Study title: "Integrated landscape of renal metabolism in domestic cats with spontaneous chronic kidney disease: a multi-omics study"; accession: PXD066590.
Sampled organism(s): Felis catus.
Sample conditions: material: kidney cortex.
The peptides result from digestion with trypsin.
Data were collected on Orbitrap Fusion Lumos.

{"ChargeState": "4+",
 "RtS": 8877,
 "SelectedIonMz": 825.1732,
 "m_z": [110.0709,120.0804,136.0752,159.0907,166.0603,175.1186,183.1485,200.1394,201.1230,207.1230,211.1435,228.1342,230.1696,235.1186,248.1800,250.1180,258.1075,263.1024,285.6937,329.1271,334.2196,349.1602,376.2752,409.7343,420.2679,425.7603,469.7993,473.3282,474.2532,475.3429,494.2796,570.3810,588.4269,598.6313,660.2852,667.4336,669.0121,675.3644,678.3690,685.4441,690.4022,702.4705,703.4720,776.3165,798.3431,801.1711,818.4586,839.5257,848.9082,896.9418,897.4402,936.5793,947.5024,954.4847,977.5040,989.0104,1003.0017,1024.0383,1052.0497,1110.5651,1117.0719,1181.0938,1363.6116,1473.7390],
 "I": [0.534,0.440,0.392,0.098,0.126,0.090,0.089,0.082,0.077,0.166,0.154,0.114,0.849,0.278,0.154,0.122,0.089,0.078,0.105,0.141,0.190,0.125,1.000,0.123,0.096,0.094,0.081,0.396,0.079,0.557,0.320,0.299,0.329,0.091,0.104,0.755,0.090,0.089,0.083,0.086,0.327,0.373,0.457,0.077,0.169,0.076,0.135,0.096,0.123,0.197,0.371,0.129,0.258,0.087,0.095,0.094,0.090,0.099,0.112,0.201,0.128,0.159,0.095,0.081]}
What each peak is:
y1 +K[+229.1629]	376.2752
y2 +P	473.3282
y3 +P	570.3810
y3 2+	285.6937
y4 +P	667.4336
y4 2+	334.2196
b2 +[+229.1629]-TY	494.2796
b4 +PV	690.4022
b5 +Q	818.4586
b6 +E	947.5024
b7 +Y	1110.5651
int VQ-CO	200.1394
int VQ	228.1342
int QE	258.1075
imm(H)	110.0709
imm(F)	120.0804
imm(Y)	136.0752
cleaved tag	230.1696
Leading candidate: [+229.1629]-TYPVQEYFLEDC[+57.0215]IQMTHFVPPPK[+229.1629], 90%
Molecular formula: C148[13C]8H231N31[15N]2O41S2; Calculated mass: 3296.6656 Da; Bonds covered: 9 of 22; Protein match: RNA helicase (DHX9, A0ABI7WE28); Protein positions: 568-590; Taxon: Felis catus; Measured neutral mass: 3296.664 Da